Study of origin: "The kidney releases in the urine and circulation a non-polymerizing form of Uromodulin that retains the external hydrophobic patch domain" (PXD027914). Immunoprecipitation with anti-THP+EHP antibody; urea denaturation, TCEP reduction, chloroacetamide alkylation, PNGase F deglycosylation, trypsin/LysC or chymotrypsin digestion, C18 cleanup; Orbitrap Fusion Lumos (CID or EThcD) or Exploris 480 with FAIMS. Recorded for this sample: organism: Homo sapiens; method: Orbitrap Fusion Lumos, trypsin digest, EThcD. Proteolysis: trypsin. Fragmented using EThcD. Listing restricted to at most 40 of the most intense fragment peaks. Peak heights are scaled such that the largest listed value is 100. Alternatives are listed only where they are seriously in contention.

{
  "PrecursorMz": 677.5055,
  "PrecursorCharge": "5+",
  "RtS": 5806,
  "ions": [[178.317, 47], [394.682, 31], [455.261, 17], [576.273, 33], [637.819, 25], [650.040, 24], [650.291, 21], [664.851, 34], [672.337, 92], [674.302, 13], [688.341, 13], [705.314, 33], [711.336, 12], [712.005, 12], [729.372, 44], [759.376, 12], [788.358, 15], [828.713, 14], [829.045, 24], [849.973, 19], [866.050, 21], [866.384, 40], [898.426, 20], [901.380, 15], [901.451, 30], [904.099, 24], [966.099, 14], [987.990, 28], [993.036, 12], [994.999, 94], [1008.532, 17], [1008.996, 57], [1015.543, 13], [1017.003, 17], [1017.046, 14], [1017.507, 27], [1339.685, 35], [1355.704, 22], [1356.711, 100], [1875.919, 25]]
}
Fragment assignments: 788.36: y7, 394.68: y7 2+, 901.38: z8, 711.34: z18 3+, 866.05: b21 3+, 705.31: c17 3+, 828.71: c20 3+, 966.10: c24 3+, 829.05: c20 3+ isotope, 866.38: b21 3+ isotope
Putative peptide: NFSHYEDLDDNYDKRPSAWIEPEGDWGK
Est. probability: 60%
Precursor neutral mass: 3382.491 Da